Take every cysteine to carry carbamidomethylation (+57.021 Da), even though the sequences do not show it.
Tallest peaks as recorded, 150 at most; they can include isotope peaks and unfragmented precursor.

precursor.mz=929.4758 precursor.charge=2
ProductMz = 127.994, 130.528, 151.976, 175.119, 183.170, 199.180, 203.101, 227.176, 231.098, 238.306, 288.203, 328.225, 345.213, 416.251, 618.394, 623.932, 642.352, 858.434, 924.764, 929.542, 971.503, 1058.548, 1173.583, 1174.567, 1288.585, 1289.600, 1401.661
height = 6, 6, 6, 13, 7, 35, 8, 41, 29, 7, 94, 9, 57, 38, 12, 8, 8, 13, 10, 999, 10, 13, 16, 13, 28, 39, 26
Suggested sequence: LLTELDN[Deamidated]SIDNNVAPTK, 99%
Chemical formula: C79H132N20O31 | Error: +0.2 ppm | Matched intensity: 23% | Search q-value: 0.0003 | Source protein: Neural/ectodermal development factor IMP-L2-like (LOC113505698, A0A7E5WVW4) | Position in protein: 27-43 | Measured neutral mass: 1856.937 Da | Order not fixed by the main ion series: D10-V13, P15-K17
Peaks accounted for: 199.180 is a2, 203.101 is internal-TE-CO, 227.176 is b2, 231.098 is internal-TE, 328.225 is b3, 345.213 is y3, 416.251 is y4, 858.434 is y8, 971.503 is y9, 1058.548 is y10, 1173.583 is y11, 1288.585 is y12, 1289.600 is y12 13C, 1401.661 is y13

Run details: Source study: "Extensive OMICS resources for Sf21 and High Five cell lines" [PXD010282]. The study covers Spodoptera frugiperda and Trichoplusia ni. Sample conditions: strain: High Five; material: cells; extract: tryptic peptides, high pH reversed-phase prefractionated; method: MaxQuant Andromeda peak list, HCD FTMS. Cleaved with trypsin. Fragment m/z values are singly charged equivalents where a charge could be assigned, and as recorded otherwise.